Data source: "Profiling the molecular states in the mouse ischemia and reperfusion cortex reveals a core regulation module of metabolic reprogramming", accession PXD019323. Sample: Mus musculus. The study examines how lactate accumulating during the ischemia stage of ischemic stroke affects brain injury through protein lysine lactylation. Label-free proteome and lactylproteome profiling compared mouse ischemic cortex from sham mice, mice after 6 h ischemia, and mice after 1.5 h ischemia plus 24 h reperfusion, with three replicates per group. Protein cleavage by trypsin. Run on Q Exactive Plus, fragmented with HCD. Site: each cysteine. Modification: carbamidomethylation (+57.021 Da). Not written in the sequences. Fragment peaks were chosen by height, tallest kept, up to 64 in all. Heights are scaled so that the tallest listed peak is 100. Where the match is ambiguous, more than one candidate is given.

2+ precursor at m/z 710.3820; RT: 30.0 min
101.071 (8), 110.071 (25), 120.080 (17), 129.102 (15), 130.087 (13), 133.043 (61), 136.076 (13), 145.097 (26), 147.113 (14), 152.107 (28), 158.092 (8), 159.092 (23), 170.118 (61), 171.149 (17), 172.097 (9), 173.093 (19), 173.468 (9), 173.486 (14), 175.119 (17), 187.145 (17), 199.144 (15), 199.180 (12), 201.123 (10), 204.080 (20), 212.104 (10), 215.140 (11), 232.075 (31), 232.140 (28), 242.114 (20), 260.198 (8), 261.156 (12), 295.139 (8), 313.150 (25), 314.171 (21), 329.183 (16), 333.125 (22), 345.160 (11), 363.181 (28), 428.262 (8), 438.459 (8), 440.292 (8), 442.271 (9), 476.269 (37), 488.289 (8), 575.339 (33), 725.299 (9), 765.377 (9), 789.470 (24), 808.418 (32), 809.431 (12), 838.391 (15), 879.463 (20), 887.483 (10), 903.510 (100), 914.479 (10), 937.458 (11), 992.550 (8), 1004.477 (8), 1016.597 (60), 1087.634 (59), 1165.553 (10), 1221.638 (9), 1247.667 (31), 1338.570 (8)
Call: TACAINK[hydroxyisobutyryl]VLMGR
Match confidence: 90%
Modified residues: hydroxyisobutyrylation on K7; Chemical formula: C59H106N18O18S2; Calculated mass: 1418.7374 Da; Precursor error: +8.5 ppm; Bonds covered: 10 of 11; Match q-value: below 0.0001; Residues whose order the peaks leave open: T1-A2
Peak labels:
175.119  y1+
232.140  y2+
363.181  y3+
476.269  y4+
575.339  y5+
789.470  y6+
903.510  y7+
1016.597  y8+
1087.634  y9+
1247.667  y10+
173.093  b2+
333.125  b3+
158.092  y1-NH3+
145.097  a2+
345.160  CAI internal
442.271  INK[hydroxyisobutyryl] internal
133.043  Imm-C(cam)